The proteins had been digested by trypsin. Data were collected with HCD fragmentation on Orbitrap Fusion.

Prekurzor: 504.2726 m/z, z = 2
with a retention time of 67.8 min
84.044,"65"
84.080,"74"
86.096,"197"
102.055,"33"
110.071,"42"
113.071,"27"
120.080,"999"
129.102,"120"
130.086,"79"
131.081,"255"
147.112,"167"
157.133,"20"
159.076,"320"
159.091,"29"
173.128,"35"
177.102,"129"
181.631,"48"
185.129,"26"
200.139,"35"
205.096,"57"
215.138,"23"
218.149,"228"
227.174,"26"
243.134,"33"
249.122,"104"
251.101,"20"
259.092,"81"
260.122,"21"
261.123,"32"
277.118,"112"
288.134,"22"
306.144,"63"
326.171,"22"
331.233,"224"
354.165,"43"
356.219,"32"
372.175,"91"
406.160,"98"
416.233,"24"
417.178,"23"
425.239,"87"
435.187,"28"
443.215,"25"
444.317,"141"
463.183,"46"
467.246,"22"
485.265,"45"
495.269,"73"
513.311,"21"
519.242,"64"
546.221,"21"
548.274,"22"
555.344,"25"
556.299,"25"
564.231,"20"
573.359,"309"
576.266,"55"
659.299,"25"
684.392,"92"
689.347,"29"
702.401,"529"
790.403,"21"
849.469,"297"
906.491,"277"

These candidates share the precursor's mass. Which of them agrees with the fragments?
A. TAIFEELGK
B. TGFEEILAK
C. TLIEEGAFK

B, peptide TGFEEILAK. Count the b and y ions that match: 2 for A, 14 for B and 3 for C.

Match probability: 99%
What each peak is:
imm(E-H2O)	84.04
imm(K-NH3)	84.08
imm(L/I)	86.10
imm(E)	102.06
imm(F)	120.08
y1-H2O	129.10
y1-NH3	130.09
a2	131.08
y1	147.11
int. LA-CO	157.13
b2	159.08
int. GF-CO	177.10
int. LA	185.13
y2-H2O	200.14
int. GF	205.10
int. EI-CO	215.14
y2	218.15
int. IL	227.17
int. EI	243.13
int. FE-CO	249.12
int. EE	259.09
int. FE	277.12
b3-H2O	288.13
b3	306.14
y3	331.23
int. EEI-H2O	354.17
int. EIL	356.22
int. EEI	372.18
int. FEE	406.16
y7-H2O^2	416.23
b4-H2O	417.18
y7^2	425.24
b4	435.19
y4	444.32
int. GFEE	463.18
parent-H2O^2	495.27
int. FEEI	519.24
b5-H2O	546.22
y5-H2O	555.34
b5	564.23
y5	573.36
b6-H2O	659.30
y6-H2O	684.39
y6	702.40
b7	790.40
y7	849.47
y8	906.49